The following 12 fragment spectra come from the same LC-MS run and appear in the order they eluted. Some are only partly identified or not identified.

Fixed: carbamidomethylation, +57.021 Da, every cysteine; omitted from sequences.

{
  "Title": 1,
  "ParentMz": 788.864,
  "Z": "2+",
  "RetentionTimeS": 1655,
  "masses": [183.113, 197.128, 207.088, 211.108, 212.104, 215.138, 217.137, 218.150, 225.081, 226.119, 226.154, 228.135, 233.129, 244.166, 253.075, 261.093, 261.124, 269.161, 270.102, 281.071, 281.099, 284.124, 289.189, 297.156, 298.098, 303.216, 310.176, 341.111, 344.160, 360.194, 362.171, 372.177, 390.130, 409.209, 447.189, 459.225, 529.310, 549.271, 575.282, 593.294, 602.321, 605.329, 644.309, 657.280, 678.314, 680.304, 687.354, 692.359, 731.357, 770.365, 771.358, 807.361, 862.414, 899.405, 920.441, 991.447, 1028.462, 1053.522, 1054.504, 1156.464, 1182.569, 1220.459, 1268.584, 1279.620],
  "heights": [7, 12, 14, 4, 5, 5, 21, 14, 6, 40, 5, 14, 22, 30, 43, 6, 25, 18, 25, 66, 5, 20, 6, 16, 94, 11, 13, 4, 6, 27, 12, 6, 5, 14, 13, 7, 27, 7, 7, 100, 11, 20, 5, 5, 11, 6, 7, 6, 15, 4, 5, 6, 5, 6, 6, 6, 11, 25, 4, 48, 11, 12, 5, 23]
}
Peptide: CHPYVLEEMEAAK
How sure: firm, 99%
Share of listed intensity explained: 28%
Bonds covered: 8 of 12
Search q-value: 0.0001
Ions assigned: 298.098 (b2); 360.194 (internal PYV); 270.102 (a2); 1279.620 (y11); 731.357 (internal PYVLEE); 218.150 (y2); 1182.569 (y10); 1028.462 (b8); 678.314 (y6); 602.321 (internal PYVLE); 549.271 (y5); 920.441 (y8); 899.405 (b7); 807.361 (y7); 289.189 (y3); 372.177 (internal LEE); 657.280 (b5); 770.365 (b6)

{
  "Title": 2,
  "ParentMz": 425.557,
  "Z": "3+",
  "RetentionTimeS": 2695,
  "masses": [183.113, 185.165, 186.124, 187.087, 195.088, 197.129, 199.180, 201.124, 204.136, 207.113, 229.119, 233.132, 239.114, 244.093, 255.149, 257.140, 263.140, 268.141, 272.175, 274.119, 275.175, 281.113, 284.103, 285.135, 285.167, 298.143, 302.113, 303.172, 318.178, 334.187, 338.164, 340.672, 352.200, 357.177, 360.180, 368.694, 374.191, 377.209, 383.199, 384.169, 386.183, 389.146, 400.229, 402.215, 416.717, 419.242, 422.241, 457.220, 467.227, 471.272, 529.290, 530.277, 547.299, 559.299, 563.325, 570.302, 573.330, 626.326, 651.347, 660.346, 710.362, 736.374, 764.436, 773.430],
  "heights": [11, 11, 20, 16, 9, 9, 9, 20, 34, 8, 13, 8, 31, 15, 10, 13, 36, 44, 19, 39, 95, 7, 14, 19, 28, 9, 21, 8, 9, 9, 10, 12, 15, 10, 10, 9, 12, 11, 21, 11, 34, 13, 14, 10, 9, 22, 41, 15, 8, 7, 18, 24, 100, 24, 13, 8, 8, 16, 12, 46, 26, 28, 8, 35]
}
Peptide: LSDWITHFAGK
How sure: tentative, 50%
Runners-up: LSDWLTHFAGK (tentative, 50%)
The I/L forms fit the peaks equally well.
Ions assigned (top candidate): 275.175 (y3); 660.346 (y6); 422.241 (y4); 773.430 (y7); 386.183 (internal THF); 204.136 (y2); 559.299 (y5); 201.124 (b2); 186.124 (y2-18); 352.200 (internal ITH); 457.220 (internal THFA); 389.146 (internal SDW); 183.113 (b2-18); 298.143 (b3-18); 334.187 (internal ITH-18)

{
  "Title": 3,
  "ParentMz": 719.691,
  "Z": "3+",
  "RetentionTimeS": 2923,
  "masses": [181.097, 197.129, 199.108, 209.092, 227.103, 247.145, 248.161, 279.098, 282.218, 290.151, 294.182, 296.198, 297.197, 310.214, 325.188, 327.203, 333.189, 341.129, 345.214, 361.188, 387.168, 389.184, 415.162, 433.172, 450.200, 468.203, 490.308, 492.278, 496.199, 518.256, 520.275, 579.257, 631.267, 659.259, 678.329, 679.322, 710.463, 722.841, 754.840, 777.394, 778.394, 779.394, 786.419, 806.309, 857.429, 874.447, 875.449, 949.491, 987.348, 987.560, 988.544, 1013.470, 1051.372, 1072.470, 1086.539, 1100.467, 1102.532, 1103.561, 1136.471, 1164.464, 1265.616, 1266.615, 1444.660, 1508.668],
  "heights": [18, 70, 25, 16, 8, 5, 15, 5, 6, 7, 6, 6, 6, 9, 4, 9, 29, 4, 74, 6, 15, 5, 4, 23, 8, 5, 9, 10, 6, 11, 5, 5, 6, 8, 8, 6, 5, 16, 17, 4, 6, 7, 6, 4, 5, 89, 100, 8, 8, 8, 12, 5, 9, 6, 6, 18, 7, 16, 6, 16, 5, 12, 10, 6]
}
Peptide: EPIPVIPTCHYMM[Oxidation]GGIPTK
How sure: tentative, 45%
Runners-up: EPIPVIPTCHYM[Oxidation]MGGIPTK (tentative, 45%)
The fragments leave the site open.
Ions assigned (top candidate): 345.214 (y3); 199.108 (a2); 754.840 (y13^2+); 209.092 (b2-18); 722.841 (y13-64^2+); 248.161 (y2); 327.203 (y3-18); 227.103 (b2); 1508.668 (y13); 786.419 (y8-64); 1086.539 (y10-64); 1013.470 (y9)

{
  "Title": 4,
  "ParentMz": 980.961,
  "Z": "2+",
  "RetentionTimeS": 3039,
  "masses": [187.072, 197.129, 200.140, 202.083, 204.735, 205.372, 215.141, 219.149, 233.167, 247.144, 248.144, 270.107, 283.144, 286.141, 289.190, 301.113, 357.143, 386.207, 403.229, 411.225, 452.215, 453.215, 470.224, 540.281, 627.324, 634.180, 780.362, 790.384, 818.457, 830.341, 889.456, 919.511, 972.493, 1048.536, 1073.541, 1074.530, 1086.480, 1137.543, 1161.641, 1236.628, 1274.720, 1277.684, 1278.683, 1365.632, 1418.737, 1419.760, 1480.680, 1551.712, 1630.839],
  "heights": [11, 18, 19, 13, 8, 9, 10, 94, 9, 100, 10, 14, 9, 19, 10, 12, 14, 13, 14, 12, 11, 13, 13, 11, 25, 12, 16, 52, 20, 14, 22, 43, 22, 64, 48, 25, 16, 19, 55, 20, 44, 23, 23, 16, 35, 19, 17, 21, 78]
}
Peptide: VFVADEYTM[Oxidation]VYSHIDR
How sure: good, 90%
Share of listed intensity explained: 39%
Bonds covered: 7 of 15
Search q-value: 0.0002
Ions assigned: 247.144 (b2); 219.149 (a2); 790.384 (y6); 1073.541 (y9-64); 627.324 (y5); 972.493 (y8-64); 889.456 (y7); 1551.712 (y13-64); 1137.543 (y9); 286.141 (internal VAD); 1480.680 (y12-64); 403.229 (y3); 386.207 (y3-17); 540.281 (y4)

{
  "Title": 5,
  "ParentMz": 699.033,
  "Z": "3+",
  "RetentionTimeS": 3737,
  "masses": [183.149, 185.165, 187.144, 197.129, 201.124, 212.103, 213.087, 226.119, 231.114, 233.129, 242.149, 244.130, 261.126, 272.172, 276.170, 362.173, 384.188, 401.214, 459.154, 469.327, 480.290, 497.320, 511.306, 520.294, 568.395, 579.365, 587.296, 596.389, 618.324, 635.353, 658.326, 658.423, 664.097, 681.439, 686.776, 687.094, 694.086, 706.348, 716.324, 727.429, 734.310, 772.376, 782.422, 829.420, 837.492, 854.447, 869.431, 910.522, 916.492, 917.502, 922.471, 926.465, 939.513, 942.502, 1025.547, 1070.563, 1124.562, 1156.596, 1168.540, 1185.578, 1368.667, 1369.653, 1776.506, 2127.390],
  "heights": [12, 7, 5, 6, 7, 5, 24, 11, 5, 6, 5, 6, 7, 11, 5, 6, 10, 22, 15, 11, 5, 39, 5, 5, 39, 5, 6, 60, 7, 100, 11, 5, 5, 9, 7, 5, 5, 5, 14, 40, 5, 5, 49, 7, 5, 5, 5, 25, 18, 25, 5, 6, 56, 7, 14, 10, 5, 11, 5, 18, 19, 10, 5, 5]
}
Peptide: RGVLAVMPDMDKFPYTVR
How sure: good, 90%
Share of listed intensity explained: 67%
Bonds covered: 8 of 17
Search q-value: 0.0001
Ions assigned: 635.353 (y5); 596.389 (b6); 939.513 (b9); 782.422 (y6); 727.429 (b7); 568.395 (a6); 497.320 (b5); 910.522 (y7); 213.087 (internal PD); 1368.667 (y11); 1185.578 (b11); 459.154 (internal PDMD); 1025.547 (y8); 1156.596 (y9); 469.327 (a5); 1070.563 (b10); 261.126 (internal PY); 618.324 (y5-17); 201.124 (internal TV); 244.130 (internal DK); 233.129 (internal PY-28); 362.173 (internal PYT); 1168.540 (b11-17); 276.170 (internal KF); 520.294 (y4-18); 579.365 (b6-17); 480.290 (b5-17)

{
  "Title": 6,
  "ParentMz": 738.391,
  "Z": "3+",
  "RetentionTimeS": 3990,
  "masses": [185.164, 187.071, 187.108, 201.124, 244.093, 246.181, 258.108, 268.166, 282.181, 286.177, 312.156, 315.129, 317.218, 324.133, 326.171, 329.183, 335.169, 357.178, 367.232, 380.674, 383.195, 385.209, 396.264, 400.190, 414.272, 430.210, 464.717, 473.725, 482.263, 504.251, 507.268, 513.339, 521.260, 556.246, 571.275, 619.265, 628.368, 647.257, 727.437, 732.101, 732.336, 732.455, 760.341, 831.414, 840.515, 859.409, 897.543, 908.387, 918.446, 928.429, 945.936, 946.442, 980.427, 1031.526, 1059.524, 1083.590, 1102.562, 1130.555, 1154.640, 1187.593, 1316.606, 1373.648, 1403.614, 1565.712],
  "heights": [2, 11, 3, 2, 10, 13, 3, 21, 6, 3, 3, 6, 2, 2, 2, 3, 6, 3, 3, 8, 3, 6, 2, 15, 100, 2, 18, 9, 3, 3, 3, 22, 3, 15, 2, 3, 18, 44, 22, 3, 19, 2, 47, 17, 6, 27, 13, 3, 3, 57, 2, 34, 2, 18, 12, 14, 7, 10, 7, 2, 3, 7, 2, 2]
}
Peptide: RGADSCLVSIAGEGLVDVPAVK
How sure: firm, 99%
Share of listed intensity explained: 86%
Bonds covered: 16 of 21
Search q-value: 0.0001
Ions assigned: 414.272 (y4); 928.429 (b9-18); 760.341 (b7); 647.257 (b6); 946.442 (b9); 859.409 (b8); 727.437 (y7); 513.339 (y5); 268.166 (internal VPA); 628.368 (y6); 1031.526 (a10); 464.717 (b9-18^2+); 831.414 (a8); 400.190 (b4); 897.543 (y9); 246.181 (y2); 1059.524 (b10); 187.071 (internal AD); 244.093 (internal GAD); 1130.555 (b11); 473.725 (b9^2+); 380.674 (b7^2+); 1154.640 (y12); 1373.648 (b14); 1102.562 (a11); 315.129 (b6-18^2+); 840.515 (y8); 385.209 (internal GLVD); 329.183 (internal SIAG); 258.108 (internal AGE); 918.446 (a9); 383.195 (internal DVPA); 521.260 (b10-18^2+); 312.156 (internal DVP); 357.178 (internal GEGL); 367.232 (internal VPAV); 187.108 (internal VS); 619.265 (a6); 201.124 (internal SI); 324.133 (b6^2+); 1187.593 (b12); 317.218 (y3); 430.210 (b8^2+)

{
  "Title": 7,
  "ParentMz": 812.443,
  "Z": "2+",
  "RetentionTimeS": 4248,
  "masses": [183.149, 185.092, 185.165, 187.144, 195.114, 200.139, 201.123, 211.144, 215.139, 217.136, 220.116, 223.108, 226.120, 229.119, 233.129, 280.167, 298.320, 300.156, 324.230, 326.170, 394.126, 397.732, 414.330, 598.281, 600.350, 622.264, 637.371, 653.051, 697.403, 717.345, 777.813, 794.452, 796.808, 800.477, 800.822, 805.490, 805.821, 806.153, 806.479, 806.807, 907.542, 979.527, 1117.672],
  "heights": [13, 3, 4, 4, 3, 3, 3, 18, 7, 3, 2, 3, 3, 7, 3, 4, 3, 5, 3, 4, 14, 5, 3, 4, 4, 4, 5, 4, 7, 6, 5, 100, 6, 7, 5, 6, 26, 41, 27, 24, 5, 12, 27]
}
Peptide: YDDLPLLPPPGTVAR
How sure: good, 90%
Share of listed intensity explained: 39%
Bonds covered: 6 of 14
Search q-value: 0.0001
Ions assigned: 794.452 (y8); 1117.672 (y11); 394.126 (b3); 697.403 (y7); 717.345 (b6); 907.542 (y9); 397.732 (y8^2+); 600.350 (y6); 326.170 (internal DLP); 324.230 (internal LPL)

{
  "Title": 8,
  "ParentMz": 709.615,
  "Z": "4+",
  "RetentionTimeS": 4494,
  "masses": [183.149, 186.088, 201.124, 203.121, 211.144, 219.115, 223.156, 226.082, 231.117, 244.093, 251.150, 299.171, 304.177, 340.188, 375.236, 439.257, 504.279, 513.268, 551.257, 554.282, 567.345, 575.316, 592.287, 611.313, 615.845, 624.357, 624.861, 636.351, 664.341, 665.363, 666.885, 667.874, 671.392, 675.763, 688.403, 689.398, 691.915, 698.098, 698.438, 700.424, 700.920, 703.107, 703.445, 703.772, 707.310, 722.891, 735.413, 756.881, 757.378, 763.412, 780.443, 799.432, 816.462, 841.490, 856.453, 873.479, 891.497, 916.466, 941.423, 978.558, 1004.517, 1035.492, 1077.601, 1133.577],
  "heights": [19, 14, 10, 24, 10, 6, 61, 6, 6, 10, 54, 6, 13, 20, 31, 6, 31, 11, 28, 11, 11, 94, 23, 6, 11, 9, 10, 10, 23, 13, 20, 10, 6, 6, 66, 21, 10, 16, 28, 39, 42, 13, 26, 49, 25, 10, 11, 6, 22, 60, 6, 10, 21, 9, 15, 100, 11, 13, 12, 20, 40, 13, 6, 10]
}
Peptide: HIAGGDLVKPIEVDGSNEMGQLAESLR
How sure: firm, 99%
Share of listed intensity explained: 62%
Bonds covered: 15 of 26
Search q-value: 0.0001
Ions assigned: 873.479 (y8); 575.316 (y5); 688.403 (y6); 223.156 (a2); 763.412 (b8); 251.150 (b2); 1004.517 (y9); 375.236 (y3); 504.279 (y4); 551.257 (b6); 664.341 (b7); 816.462 (y7); 340.188 (internal PIE); 183.149 (internal PI-28); 856.453 (y8-17); 186.088 (internal GQ); 304.177 (b3-18); 916.466 (b18^2+); 615.845 (b12^2+); 554.282 (internal PIEVD); 735.413 (a8); 891.497 (b9); 211.144 (internal PI); 244.093 (internal NE); 1133.577 (y10); 201.124 (internal SL); 722.891 (b14^2+); 799.432 (y7-17); 636.351 (a7); 439.257 (internal PIEV); 611.313 (b18^3+); 299.171 (internal GQL); 226.082 (internal NE-18)

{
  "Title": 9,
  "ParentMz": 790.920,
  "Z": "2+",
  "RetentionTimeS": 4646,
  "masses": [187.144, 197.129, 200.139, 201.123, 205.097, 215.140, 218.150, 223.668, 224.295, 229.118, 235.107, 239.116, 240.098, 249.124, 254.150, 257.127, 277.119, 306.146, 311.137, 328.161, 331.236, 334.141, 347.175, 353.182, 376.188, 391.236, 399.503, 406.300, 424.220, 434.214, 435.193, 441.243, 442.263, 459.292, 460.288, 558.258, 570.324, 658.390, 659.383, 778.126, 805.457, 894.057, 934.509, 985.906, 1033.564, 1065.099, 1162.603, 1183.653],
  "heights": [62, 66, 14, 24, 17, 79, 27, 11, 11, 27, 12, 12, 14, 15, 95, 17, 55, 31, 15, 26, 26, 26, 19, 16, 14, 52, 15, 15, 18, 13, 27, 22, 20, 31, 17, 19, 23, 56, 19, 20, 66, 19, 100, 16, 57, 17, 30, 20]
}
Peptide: LTGFEVEFAQQLAK
How sure: firm, 99%
Share of listed intensity explained: 72%
Bonds covered: 9 of 13
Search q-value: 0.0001
Ions assigned: 934.509 (y8); 254.150 (b3-18); 215.140 (b2); 805.457 (y7); 197.129 (b2-18); 187.144 (a2); 1033.564 (y9); 658.390 (y6); 277.119 (internal FE); 459.292 (y4); 306.146 (internal TGF); 1162.603 (y10); 229.118 (internal EV); 218.150 (y2); 328.161 (internal AQQ); 331.236 (y3); 334.141 (internal GFE); 201.123 (y2-17); 570.324 (y5-17); 441.243 (internal AQQL); 442.263 (y4-17); 257.127 (internal QQ); 205.097 (internal GF); 249.124 (internal FE-28); 376.188 (internal FEV); 200.139 (y2-18)

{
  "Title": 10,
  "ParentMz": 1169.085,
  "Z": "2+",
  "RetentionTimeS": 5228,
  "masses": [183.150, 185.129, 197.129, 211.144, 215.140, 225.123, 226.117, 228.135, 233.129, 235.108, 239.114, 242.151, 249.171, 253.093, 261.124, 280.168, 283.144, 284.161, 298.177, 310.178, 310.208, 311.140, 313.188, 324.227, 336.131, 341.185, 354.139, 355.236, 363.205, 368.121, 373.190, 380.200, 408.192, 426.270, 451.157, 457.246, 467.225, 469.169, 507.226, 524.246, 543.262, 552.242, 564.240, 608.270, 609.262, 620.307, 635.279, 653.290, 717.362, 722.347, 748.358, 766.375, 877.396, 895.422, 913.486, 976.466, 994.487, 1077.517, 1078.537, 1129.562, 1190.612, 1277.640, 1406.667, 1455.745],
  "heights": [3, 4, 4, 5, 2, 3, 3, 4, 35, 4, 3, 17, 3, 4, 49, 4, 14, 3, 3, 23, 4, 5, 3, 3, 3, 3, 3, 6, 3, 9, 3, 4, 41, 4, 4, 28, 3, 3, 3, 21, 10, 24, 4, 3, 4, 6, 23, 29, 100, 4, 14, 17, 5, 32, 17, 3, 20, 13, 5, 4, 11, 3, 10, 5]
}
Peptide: AIDDHTLEVTLSEPVPYFYK
How sure: firm, 99%
Share of listed intensity explained: 80%
Bonds covered: 12 of 19
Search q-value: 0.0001
Ions assigned: 717.362 (y5); 261.124 (internal PY); 408.192 (internal PYF); 233.129 (internal PY-28); 895.422 (b8); 653.290 (b6); 457.246 (y3); 552.242 (b5); 635.279 (b6-18); 310.178 (y2); 524.246 (a5); 994.487 (b9); 913.486 (y7); 766.375 (b7); 748.358 (b7-18); 283.144 (internal YF-28); 1077.517 (b10-18); 1190.612 (b11-18); 368.121 (internal DDH); 620.307 (y4); 311.140 (internal YF); 197.129 (internal PV); 1129.562 (y9); 185.129 (b2); 253.093 (internal DH); 467.225 (internal DHTL); 1277.640 (b12-18); 976.466 (b9-18); 239.114 (internal HT); 469.169 (internal DDHT); 354.139 (internal DHT); 336.131 (internal DHT-18); 215.140 (internal TL)

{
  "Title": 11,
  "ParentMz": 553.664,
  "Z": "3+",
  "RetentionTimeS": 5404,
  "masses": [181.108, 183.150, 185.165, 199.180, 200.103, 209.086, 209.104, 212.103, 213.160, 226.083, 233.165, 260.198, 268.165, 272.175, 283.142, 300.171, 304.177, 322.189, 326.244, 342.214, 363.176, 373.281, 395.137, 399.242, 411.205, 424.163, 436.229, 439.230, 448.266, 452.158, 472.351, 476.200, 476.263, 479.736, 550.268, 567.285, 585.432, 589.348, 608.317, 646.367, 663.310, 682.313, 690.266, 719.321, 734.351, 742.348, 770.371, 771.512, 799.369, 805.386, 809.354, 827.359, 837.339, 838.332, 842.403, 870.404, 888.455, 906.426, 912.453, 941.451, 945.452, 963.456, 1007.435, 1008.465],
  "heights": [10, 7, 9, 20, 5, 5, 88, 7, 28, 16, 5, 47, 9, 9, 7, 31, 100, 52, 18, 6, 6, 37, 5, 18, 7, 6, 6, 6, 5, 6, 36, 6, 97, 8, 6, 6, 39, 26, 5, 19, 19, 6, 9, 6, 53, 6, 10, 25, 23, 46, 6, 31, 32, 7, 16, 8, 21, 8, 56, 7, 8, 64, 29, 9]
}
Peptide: HALPGLGNQWLVLLK
How sure: firm, 99%
Share of listed intensity explained: 54%
Bonds covered: 10 of 14
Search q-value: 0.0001
Ions assigned: 304.177 (b3-18); 476.263 (b5); 209.104 (b2); 322.189 (b3); 260.198 (y2); 585.432 (y5); 373.281 (y3); 472.351 (y4); 300.171 (internal WL); 213.160 (internal LV); 589.348 (b6); 771.512 (y6); 646.367 (b7); 399.242 (internal WLV); 326.244 (internal LVL); 181.108 (a2); 185.165 (internal LV-28); 272.175 (internal WL-28); 268.165 (internal LPG); 439.230 (internal PGLGN); 567.285 (internal PGLGNQ); 436.229 (b9-17^2+); 448.266 (a5)

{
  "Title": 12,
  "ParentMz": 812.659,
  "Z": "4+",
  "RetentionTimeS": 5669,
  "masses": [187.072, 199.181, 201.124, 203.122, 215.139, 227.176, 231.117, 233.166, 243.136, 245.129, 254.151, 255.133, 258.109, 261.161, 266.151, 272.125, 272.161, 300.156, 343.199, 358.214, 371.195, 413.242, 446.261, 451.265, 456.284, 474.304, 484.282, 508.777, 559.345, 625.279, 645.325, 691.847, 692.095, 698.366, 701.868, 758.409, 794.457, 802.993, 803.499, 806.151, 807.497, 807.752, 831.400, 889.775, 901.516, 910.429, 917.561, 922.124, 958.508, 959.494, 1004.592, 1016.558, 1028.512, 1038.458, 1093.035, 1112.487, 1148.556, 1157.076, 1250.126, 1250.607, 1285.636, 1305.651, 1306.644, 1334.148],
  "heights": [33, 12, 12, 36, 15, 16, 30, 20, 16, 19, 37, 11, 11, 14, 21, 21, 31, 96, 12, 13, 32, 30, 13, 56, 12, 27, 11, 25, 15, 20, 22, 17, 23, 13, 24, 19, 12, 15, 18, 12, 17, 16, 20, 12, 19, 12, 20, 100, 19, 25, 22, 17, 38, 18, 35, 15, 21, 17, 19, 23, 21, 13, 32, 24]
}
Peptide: DALLAPPAWQEGGSMAHLLGTDDVGRDVLSR
How sure: firm, 99%
Share of listed intensity explained: 58%
Bonds covered: 17 of 30
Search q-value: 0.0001
Ions assigned: 922.124 (y26^3+); 300.156 (b3); 451.265 (y8^2+); 1028.512 (y20^2+); 1093.035 (y21^2+); 187.072 (b2); 1306.644 (b13); 272.161 (a3); 413.242 (b4); 474.304 (y4); 508.777 (y9^2+); 701.868 (y13^2+); 1334.148 (y25^2+); 645.325 (y12^2+); 1148.556 (y22-17^2+); 272.125 (internal DVG); 266.151 (internal APP); 1285.636 (y24^2+); 1250.126 (y23^2+); 758.409 (y14^2+); 901.516 (y8); 1016.558 (y9); 1157.076 (y22^2+); 227.176 (internal LL); 358.214 (y3-17); 199.181 (internal LL-28); 456.284 (y4-18); 201.124 (internal LS); 889.775 (y25^3+); 258.109 (internal QE); 484.282 (b5)

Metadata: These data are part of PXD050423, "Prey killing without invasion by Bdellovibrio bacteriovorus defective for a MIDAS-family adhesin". Sample details: organism: Escherichia coli prey with Bdellovibrio bacteriovorus predator; strain: B. bacteriovorus HD100 Δbd0875 on E. coli S17-1; material: empty bdelloplasts enriched by Percoll gradient; genotype: predator deletion of bd0875 (MIDAS adhesin). Digestion enzyme: trypsin. Setup: Q Exactive, HCD.